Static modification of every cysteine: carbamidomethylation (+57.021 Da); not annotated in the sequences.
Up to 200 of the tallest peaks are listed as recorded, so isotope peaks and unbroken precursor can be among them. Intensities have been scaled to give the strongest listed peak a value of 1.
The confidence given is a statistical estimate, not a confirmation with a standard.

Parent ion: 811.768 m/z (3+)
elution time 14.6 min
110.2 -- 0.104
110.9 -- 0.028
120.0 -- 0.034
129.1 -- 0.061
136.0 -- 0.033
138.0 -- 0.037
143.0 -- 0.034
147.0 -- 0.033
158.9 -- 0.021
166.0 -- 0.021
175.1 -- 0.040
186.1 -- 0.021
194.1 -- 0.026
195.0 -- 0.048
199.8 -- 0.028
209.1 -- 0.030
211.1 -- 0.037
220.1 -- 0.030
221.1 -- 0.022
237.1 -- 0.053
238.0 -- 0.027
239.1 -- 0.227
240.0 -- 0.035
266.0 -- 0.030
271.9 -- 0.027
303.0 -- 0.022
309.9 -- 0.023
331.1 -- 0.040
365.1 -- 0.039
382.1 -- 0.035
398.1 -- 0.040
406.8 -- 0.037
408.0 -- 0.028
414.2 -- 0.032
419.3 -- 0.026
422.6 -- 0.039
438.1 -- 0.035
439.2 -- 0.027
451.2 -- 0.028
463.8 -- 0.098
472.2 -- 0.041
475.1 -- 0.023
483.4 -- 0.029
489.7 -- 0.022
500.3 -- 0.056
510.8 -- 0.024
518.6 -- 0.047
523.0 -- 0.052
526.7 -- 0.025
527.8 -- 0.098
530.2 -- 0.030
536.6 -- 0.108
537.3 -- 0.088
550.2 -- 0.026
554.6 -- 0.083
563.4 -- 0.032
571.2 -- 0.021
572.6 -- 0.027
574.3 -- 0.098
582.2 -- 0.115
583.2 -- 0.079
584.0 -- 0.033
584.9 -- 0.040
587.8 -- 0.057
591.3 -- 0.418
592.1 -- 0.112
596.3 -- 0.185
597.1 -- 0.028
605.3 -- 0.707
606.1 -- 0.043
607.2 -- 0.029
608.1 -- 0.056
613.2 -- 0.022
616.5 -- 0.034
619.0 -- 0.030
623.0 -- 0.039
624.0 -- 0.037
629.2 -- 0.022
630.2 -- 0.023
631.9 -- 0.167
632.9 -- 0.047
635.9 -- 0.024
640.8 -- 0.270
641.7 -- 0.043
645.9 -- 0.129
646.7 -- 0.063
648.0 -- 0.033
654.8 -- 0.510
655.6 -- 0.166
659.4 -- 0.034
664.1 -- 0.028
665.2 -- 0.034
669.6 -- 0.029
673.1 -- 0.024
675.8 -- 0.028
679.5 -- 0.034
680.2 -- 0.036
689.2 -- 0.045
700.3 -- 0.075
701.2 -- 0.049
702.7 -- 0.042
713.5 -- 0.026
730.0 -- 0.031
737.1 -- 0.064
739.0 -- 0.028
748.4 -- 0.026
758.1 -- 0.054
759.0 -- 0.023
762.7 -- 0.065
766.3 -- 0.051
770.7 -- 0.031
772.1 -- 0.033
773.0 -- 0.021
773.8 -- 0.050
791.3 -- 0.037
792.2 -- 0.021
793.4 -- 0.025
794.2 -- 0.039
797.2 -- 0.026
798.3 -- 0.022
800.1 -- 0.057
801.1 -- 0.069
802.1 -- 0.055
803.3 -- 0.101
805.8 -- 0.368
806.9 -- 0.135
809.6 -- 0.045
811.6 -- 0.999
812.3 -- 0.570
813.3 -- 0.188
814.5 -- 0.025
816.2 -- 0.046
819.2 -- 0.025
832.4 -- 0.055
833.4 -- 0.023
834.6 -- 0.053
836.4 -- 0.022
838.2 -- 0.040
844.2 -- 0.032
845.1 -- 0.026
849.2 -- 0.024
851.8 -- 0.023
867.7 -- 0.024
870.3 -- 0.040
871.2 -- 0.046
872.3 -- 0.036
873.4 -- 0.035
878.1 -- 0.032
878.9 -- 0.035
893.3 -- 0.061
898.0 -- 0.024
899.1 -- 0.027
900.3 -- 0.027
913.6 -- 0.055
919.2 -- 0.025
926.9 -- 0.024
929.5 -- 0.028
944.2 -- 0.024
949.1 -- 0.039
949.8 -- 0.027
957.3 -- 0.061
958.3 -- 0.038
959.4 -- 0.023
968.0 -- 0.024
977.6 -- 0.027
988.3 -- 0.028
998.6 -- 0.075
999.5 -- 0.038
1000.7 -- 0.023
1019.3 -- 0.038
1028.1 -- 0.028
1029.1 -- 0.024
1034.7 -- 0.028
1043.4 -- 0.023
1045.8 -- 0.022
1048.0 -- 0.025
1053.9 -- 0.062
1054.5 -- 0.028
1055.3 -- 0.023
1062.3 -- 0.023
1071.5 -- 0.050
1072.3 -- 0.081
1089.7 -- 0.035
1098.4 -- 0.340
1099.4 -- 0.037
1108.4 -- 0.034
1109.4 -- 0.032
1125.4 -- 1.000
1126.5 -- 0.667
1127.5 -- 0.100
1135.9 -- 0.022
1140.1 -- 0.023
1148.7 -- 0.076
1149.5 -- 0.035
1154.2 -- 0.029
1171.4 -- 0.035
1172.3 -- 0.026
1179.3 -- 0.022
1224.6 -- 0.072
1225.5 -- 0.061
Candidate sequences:
* HTAQVAAHQQHVPASGIGLNLQR - 99%
Molecular formula: C104H169N37O31; Calculated mass: 2432.2785 Da; Intensity explained: 34%; Cleavages seen: 10 of 22; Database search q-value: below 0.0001; Protein: Zinc finger protein squeeze (sqz, Q9VDZ3); Organism: Drosophila melanogaster; Precursor neutral mass: 2432.282 Da; Order not fixed by the main ion series: H1-T2, A3-Q4, V5-A6, A7-Q10, P13-I17, G18-L19, N20-L21
Assignments: 175.1 y1, 239.1 b2, 303.0 y2, 438.1 b4, 527.8 b10-18^2+, 530.2 y4, 536.6 b10^2+, 554.6 y11-18^2+ or y11-17^2+, 596.3 b11-18^2+, 605.3 b11^2+, 608.1 b6, 645.9 b12-18^2+, 654.8 b12^2+, 700.3 y6, 805.8 p-18^3+, 1072.3 b10, 1098.4 y21^2+, 1125.4 y11, 1126.5 y11 iso1, 1224.6 y12, 1225.5 y12 iso1

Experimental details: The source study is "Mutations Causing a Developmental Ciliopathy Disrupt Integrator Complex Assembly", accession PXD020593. The study's record names Drosophila melanogaster and Homo sapiens. Conditions of this sample: strain: S2. Proteolysis was carried out with trypsin. The peptides were measured on Orbitrap Fusion. Low-resolution MS/MS; allow 0.5 m/z on fragment masses.